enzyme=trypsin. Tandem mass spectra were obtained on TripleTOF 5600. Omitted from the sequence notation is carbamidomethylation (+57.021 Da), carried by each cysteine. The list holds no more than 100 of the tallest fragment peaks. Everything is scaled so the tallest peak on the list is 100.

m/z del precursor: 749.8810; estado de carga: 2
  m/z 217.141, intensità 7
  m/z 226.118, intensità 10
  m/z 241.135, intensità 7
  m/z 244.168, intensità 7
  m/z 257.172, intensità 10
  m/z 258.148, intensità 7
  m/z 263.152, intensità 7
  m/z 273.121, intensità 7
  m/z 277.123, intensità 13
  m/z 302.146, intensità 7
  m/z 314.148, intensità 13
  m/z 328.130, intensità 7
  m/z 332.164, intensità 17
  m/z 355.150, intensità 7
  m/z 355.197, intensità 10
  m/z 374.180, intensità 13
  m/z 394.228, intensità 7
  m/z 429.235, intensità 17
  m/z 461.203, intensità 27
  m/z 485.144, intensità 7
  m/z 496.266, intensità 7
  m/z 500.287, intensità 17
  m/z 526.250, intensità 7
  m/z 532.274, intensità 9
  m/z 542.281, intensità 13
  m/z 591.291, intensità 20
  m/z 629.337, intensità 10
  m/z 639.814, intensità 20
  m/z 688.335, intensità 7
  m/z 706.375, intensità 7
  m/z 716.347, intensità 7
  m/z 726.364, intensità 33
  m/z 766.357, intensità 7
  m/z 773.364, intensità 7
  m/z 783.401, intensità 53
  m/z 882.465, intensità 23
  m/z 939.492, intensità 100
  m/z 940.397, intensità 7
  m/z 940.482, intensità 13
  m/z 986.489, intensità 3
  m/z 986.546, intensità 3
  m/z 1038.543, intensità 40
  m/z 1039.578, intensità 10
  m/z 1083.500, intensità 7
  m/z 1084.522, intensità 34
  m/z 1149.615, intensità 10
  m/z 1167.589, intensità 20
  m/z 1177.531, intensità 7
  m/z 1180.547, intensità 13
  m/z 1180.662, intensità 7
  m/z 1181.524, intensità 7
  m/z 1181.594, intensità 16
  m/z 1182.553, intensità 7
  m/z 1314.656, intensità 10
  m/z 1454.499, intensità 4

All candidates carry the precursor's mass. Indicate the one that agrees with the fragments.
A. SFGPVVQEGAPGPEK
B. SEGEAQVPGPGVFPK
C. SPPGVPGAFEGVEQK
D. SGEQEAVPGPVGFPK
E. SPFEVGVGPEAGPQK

E

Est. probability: 99%
Explained peaks:
500.287 y5
629.337 y6 +E
726.364 y7 +P
783.401 y8 +G
882.465 y9 +V
939.492 y10 +G
1038.543 y11 +V
1167.589 y12 +E
1314.656 y13 +F
706.375 y14^2 +P
332.164 b3 +SPF
461.203 b4 +E
258.148 y2-17
355.197 y3-17
314.148 b3-18
226.118 int PQ